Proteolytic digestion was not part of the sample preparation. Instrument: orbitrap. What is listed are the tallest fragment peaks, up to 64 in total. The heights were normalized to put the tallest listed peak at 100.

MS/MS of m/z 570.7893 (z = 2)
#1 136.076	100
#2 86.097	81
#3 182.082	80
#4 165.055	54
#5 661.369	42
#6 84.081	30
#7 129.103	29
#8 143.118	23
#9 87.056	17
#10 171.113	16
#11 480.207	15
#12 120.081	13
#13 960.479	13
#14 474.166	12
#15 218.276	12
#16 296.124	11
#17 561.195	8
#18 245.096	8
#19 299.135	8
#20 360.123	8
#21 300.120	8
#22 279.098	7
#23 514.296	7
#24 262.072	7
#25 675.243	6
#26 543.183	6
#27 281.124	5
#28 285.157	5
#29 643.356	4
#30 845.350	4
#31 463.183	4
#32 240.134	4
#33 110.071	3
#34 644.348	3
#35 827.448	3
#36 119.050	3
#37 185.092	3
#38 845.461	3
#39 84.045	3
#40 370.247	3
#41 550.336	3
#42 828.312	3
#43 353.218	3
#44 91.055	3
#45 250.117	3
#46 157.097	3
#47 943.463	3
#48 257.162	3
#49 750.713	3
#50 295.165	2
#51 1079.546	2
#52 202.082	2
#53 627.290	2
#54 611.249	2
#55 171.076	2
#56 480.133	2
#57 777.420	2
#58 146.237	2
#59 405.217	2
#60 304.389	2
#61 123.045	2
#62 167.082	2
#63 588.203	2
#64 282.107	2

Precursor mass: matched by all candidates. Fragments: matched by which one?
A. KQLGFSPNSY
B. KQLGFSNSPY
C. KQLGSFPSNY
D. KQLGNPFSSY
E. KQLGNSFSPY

Choice C, KQLGSFPSNY. Matched fragment ions of the b and y series: 5 for A, 5 for B, 8 for C, 3 for D and 3 for E.

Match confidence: very high
Interpreted peaks: 84.045 = immonium Q-NH3, 84.081 = immonium K-NH3, 86.097 = immonium L/I, 87.056 = immonium N, 120.081 = immonium F, 136.076 = immonium Y, 143.118 = internal-LG-CO, 157.097 = internal-PS-CO, 167.082 = internal-PS-H2O, 171.113 = internal-LG, 182.082 = y1+, 185.092 = internal-PS, 202.082 = internal-SN, 240.134 = b2-NH3+, 257.162 = b2+, 279.098 = y2-NH3+, 281.124 = internal-PSN-H2O, 296.124 = y2+, 299.135 = internal-PSN, 353.218 = b3-NH3+, 370.247 = b3+, 405.217 = internal-LGSF, 463.183 = y4-NH3+, 480.207 = y4+, 514.296 = b5+, 643.356 = b6-H2O+, 644.348 = b6-NH3+, 661.369 = b6+, 827.448 = b8-H2O+, 845.461 = b8+